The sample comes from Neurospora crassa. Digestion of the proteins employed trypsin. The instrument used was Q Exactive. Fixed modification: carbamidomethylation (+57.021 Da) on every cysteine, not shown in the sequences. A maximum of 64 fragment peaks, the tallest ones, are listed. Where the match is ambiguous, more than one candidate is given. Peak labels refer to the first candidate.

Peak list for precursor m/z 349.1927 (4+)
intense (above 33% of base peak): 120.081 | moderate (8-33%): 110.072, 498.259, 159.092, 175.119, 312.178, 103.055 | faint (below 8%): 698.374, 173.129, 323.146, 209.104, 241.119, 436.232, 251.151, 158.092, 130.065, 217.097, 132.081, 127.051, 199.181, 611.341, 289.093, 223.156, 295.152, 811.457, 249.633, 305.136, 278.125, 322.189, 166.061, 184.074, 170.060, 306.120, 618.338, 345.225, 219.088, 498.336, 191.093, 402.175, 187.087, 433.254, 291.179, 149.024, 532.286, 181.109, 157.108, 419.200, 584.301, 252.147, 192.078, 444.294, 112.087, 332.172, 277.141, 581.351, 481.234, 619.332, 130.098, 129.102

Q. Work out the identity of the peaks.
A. y1 (175.119); y2 (312.178); y3 (498.259); y3^2 (249.633); y4 (611.341); y5 (698.374); y6 (811.457); y1-H2O (157.108); y1-NH3 (158.092); y2-NH3 (295.152); y3-NH3 (481.234); y3-NH3^2 (241.119); int. AH-CO (181.109); int. AH (209.104); int. HL-CO (223.156); int. HL (251.151); int. AHL (322.189); int. NAH (323.146); int. NAHL (436.232); Imm-H (110.072); Imm-R-NH3 (112.087); Imm-F (120.081); Imm-W (159.092)

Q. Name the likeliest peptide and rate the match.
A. FNAHLISIWHR
Match confidence: 0.99